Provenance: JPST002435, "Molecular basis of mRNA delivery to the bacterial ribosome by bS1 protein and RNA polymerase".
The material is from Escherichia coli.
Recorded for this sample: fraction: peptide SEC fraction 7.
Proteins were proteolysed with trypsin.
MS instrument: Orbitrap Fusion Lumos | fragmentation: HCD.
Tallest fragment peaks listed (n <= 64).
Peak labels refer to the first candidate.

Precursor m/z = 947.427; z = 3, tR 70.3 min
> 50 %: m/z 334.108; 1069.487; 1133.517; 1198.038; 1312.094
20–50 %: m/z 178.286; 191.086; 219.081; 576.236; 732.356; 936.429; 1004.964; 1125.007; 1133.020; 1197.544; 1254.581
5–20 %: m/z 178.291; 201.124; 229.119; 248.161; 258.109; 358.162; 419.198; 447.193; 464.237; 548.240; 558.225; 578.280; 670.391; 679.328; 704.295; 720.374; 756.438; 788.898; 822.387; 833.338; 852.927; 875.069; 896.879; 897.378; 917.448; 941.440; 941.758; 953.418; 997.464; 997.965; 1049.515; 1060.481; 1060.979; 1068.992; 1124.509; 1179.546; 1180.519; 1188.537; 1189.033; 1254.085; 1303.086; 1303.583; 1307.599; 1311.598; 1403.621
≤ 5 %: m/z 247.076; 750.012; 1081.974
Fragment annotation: 248.161 = y2; 464.237 = y4; 578.280 = y5; 679.328 = y6; 822.387 = y7; 936.429 = y8; 1049.515 = y9; 1307.599 = y11; 732.356 = y12²⁺; 788.898 = y13²⁺; 852.927 = y14²⁺; 917.448 = y15²⁺; 997.464 = y16²⁺; 1068.992 = y17²⁺; 1133.020 = y18²⁺; 1197.544 = y19²⁺; 1254.085 = y20²⁺; 1311.598 = y21²⁺; 219.081 = b2; 334.108 = b3; 447.193 = b4; 576.236 = b5; 704.295 = b6; 1189.033 = b19²⁺; 1060.481 = y17-NH3²⁺; 1124.509 = y18-NH3²⁺; 1188.537 = y19-H2O²⁺; 1303.086 = y21-NH3²⁺; 558.225 = b5-H2O; 1180.519 = b19-NH3²⁺; 191.086 = a2; 419.198 = a4; 548.240 = a5; 941.758 = parent-NH3³⁺; 201.124 = internal DL-CO; 229.119 = internal DL; 247.076 = internal MD; 258.109 = internal EQ; 358.162 = internal DLE; 997.965 = y16²⁺ M+1; 1060.979 = y17-NH3²⁺ M+1; 1125.007 = y18-NH3²⁺ M+1; 1303.583 = y21-NH3²⁺ M+1
Match: SMDLEQE(+14.02)C(+57.02)EQLREELNE(+14.02)TNSETK
Estimated confidence: highly likely, 85%
Modified residues: methylation on E7, carbamidomethylation on C8 and methylation on E17 | Bonds covered: 18 of 22 | Observed mass: 2839.259 Da